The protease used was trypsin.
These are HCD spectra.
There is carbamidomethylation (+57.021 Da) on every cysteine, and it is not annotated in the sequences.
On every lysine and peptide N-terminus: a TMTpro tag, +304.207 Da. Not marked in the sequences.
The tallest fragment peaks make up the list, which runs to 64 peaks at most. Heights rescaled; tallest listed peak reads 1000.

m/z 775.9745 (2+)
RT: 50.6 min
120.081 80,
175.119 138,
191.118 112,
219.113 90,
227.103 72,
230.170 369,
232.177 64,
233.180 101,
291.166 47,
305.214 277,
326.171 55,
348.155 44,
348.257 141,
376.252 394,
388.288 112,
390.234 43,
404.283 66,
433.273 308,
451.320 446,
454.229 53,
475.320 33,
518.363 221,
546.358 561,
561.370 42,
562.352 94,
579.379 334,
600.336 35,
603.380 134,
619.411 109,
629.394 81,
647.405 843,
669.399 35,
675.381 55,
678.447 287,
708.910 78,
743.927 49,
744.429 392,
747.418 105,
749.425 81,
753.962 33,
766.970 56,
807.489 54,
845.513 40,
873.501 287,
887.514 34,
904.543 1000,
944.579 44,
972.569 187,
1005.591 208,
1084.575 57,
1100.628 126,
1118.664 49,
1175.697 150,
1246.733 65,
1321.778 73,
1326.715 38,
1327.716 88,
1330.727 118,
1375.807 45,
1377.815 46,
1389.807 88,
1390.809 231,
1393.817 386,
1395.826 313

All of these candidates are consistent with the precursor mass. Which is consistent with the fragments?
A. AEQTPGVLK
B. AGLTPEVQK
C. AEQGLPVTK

Option B.

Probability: 99%
Peaks accounted for:
451.320  y1 +K
579.379  y2 +Q
678.447  y3 +V
807.489  y4 +E
904.543  y5 +P
1005.591  y6 +T
1118.664  y7 +L
1175.697  y8 +G
376.252  b1 +A
433.273  b2 +G
546.358  b3 +L
647.405  b4 +T
873.501  b6 +PE
972.569  b7 +V
1100.628  b8 +Q
561.370  y2-H2O
562.352  y2-NH3
887.514  y5-NH3
629.394  b4-H2O
348.257  a1
518.363  a3
619.411  a4
944.579  a7
766.970  prec-H2O 2+
227.103  internal-PE
326.171  internal-PEV
454.229  internal-PEVQ
305.214  tag ion